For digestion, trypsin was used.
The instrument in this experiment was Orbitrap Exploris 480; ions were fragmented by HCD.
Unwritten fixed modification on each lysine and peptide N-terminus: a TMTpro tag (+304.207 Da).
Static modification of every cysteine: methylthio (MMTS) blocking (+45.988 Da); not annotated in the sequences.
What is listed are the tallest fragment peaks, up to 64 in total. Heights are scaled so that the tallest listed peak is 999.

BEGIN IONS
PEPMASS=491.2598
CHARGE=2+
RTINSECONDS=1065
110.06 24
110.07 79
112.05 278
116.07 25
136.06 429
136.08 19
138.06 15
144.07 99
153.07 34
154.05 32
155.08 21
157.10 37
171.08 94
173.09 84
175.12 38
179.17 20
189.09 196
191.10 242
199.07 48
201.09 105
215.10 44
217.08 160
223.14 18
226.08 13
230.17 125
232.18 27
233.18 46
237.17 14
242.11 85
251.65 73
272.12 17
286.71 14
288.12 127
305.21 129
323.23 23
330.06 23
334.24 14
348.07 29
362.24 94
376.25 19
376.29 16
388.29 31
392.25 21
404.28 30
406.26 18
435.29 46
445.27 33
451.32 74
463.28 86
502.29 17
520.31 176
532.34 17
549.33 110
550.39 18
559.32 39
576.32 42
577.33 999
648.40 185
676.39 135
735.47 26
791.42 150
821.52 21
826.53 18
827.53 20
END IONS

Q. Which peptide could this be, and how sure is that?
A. GTGGVDTA - secure, 99%

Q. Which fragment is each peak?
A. 157.10 int(GV); 173.09 y2-H2O; 189.09 int(DT-CO); 191.10 y2; 199.07 int(DT-H2O); 215.10 int(VD); 217.08 int(DT); 272.12 int(GVD); 288.12 y3-H2O; 305.21 intact tag; 334.24 a1; 362.24 b1; 435.29 a2; 445.27 b2-H2O; 463.28 b2; 502.29 b3-H2O; 520.31 b3; 549.33 a4; 559.32 b4-H2O; 577.33 b4; 648.40 a5; 676.39 b5; 791.42 b6

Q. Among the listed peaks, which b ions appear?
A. b1, b2, b3, b4, b5 and b6.

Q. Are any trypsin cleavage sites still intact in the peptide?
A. No missed sites.